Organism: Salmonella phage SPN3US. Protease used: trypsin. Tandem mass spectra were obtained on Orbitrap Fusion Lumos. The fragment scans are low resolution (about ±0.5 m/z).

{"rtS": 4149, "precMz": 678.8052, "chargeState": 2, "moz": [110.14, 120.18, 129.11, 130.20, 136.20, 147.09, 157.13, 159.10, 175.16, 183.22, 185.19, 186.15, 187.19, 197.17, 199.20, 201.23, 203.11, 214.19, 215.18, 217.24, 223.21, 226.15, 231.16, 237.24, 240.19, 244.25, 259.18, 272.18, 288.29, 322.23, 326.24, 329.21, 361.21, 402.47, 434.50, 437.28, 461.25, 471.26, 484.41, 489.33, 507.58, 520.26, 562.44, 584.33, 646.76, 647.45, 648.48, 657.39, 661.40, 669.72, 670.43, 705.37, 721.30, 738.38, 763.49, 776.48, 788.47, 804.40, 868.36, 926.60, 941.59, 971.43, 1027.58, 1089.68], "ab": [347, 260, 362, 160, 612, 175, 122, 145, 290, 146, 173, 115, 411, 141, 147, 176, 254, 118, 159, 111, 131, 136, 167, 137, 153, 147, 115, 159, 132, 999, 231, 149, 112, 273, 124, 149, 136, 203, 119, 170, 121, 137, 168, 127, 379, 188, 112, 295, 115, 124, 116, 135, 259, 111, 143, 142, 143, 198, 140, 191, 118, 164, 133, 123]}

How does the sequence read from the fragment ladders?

The neutral mass of the precursor (m/z 678.8052, 2+) is 1355.596 Da.

With water plus a proton (19.018) as the starting point, the y ladder from the C-terminus reads:
y1 175.16: +156.14 = R
y2 322.23: +147.07 = F
y3 437.28: +115.05 = D
y4 584.33: +147.05 = maybe F, or M(+15.99)
y5 721.30: +136.97 = H
y6 868.36: +147.06 = F
End of the y ladder to MH+: 488.24 = an unresolved gap

The b series goes from the N-terminus, and its starting value is a proton (1.007):
b 326.24: +325.23 = an unresolved gap
b 489.33: +163.09 = Y

Together the steps give {325.23}YFH{147.05}DFR, with each open stretch written as its mass.

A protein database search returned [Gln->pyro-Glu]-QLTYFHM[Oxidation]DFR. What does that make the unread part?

[Gln->pyro-Glu]-QLT accounts for the 325.23 gap (calc. 325.164).
M[Oxidation] accounts for the 147.05 gap (calc. 147.035).
Calculated mass 1355.597 Da; observed 1355.596 Da.

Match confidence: high
Fragment matches: {"175.16": "y1", "322.23": "y2", "437.28": "y3", "584.33": "y4", "721.30": "y5", "361.21": "y5(2+)", "868.36": "y6", "326.24": "b3", "489.33": "b4", "157.13": "y1-18", "471.26": "b4-18", "197.17": "a2", "461.25": "a4", "669.72": "prec-18(2+)", "110.14": "imm H", "120.18": "imm F", "136.20": "imm Y"}